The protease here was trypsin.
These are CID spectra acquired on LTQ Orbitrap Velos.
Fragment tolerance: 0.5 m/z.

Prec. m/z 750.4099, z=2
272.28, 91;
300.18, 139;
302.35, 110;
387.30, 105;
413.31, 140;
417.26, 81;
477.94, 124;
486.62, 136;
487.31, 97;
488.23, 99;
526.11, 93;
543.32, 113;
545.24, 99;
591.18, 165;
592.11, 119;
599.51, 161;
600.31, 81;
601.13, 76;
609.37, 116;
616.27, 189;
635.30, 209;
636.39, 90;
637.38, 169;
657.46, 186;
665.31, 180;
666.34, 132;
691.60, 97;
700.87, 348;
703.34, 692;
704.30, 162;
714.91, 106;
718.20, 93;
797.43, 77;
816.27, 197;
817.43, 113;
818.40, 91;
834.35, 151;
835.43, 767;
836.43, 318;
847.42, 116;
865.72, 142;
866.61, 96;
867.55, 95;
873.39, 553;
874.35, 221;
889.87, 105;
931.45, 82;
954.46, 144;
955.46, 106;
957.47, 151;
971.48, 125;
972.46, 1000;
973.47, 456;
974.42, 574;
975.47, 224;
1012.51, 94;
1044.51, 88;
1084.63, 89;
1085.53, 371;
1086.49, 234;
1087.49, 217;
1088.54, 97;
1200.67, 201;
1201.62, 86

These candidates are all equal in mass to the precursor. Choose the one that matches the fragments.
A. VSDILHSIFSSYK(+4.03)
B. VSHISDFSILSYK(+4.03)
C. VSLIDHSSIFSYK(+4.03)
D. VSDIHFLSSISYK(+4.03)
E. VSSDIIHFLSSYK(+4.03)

The answer is A, VSDILHSIFSSYK(+4.03). Count of matched b and y ions: 14 for A, 4 for B, 11 for C, 7 for D and 5 for E.

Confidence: secure
Fragment assignments: 488.23 = y4 | 543.32 = y9++ | 635.30 = y5 | 636.39 = y5 isotope | 637.38 = a6 | 657.46 = y11++ | 665.31 = b6 | 700.87 = y12++ | 835.43 = y7 | 836.43 = y7 isotope | 847.42 = b8-H2O | 954.46 = y8-H2O | 972.46 = y8 | 973.47 = y8 isotope | 1012.51 = b9 | 1085.53 = y9 | 1086.49 = y9 isotope